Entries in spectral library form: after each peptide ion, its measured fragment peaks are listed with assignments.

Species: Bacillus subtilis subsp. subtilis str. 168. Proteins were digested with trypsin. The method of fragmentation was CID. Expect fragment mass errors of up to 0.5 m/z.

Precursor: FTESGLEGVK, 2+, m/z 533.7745
176.13 146
203.10 40
221.06 144 a2
231.05 87 b2-H2O
249.09 145 b2
287.16 69
303.27 45 y3
304.23 69
360.14 84 b3-H2O
378.21 36 b3
383.39 31
384.21 33
386.24 33
399.17 76
400.98 39
402.21 33
403.20 31
413.33 28
414.38 33
419.37 144
421.22 62
432.06 62
433.22 70
440.11 63
447.10 60
465.21 80 b4
467.46 40
469.26 28
475.88 160
480.72 79
481.36 31
484.92 68
489.79 612
498.19 36
499.20 27
509.23 25
512.40 25
515.55 72
516.28 77
517.21 33
524.89 999 parent-H2O++
545.32 35 y5
602.36 216 y6
603.44 40 y6 13C
617.25 35 b6-H2O
640.22 42
658.98 26
669.43 122
689.41 335 y7
690.43 86 y7 13C
708.55 39
746.29 30 b7-H2O
782.59 33
795.54 28
800.49 45 y8-H2O
802.33 42
803.28 28
811.58 43
818.45 869 y8
819.43 216 y8 13C
865.51 208
902.57 33
919.50 102 y9
920.45 89 b9
Posterior probability: 0.99

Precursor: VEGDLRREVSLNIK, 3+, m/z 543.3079
201.16 27
229.08 57 b2
401.14 38 b4
410.13 160 y10+++
413.62 22
457.20 23
461.53 16
464.44 21
467.44 335 y12+++
478.16 72
480.00 18
485.08 49
494.68 17
517.25 16
522.63 21
525.32 56
527.34 52
528.02 25
529.19 21
531.69 115
533.75 31
534.74 145
536.77 16
550.28 43
571.12 66
572.03 26
574.47 20 y5
603.55 21
605.83 68
606.77 21
613.71 38
614.57 267 y10++
615.48 55
627.72 82 b11++
628.48 32
635.61 21
636.66 36
652.60 22
662.74 27
667.49 17
670.80 44
671.73 26
673.49 25 y6
676.26 43
683.20 18
685.13 999 b12++
685.87 154
686.50 16
691.72 137
692.63 86
700.69 134 y12++
701.51 28
727.62 477
728.50 81
732.78 44
741.67 450 b13++
742.44 86
748.16 54
749.67 57
750.64 170
751.53 21
756.61 76
764.89 47
765.73 32
Posterior probability: 0.99

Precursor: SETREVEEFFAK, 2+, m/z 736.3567
365.17 51 y3
512.28 143 y4
513.33 44 y4 13C
540.34 65
554.34 48
572.28 43
587.49 35
588.51 40
603.22 46 b5
604.33 37
606.58 33
613.87 47
615.22 30
619.07 62
620.15 28
628.49 999 y10++
629.45 127
631.41 80
641.26 136 y5
642.37 62 y5 13C
663.17 27
671.99 76
674.39 33 a6
692.67 32
701.12 39
702.31 78 b6
703.32 34 b6 13C
709.81 141
714.57 95
715.58 34
718.29 99
719.40 119
720.54 30
721.55 78
727.06 146
728.05 151
753.48 81
770.41 33 y6
831.39 181 b7
832.39 67 b7 13C
837.09 66
852.31 30
869.49 31 y7
884.49 27
891.52 30
960.50 266 b8
961.45 163 b8 13C
962.47 30
980.60 29
998.55 45 y8
1079.64 39
1107.51 220 b9
1108.52 155 b9 13C
1109.58 57
1226.58 55 a10
1227.63 28
1254.60 231 b10
1255.60 135 y10
1256.58 38 y10 13C
1325.65 251 b11
1326.60 150 b11 13C
1327.69 66
1343.61 47
1344.65 41
Posterior probability: 0.99

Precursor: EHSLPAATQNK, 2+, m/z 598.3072
221.16 19
249.05 66 b2-H2O
267.10 54 b2
269.16 10
318.22 24 b6++
336.13 69 b3-H2O
354.18 33 b3
403.25 36
413.25 12
421.27 63
431.21 94
432.31 16
449.23 173 b4-H2O
450.21 34
467.29 57 b4
468.34 16 b4 13C
469.28 32
490.30 40 y4
504.62 10
524.63 18
525.58 11
533.06 14
534.02 43 y10++
545.26 16
546.24 12
549.45 11
550.38 11
561.28 31 y5
562.50 24
563.26 25
566.63 15
569.38 40
570.44 27
571.83 29
575.26 17
580.51 496
581.38 59
589.23 999 parent-H2O++
589.89 267
617.33 15
632.48 14
659.16 13
688.37 24 b7-H2O
689.48 14 b7-H2O 13C
712.50 17
729.47 603 y7
730.52 164 y7 13C
842.53 71 y8
843.62 23 y8 13C
911.62 23 y9-H2O
929.57 188 y9
930.62 74 y9 13C
1047.52 42
1048.66 27
1049.65 15
Posterior probability: 0.99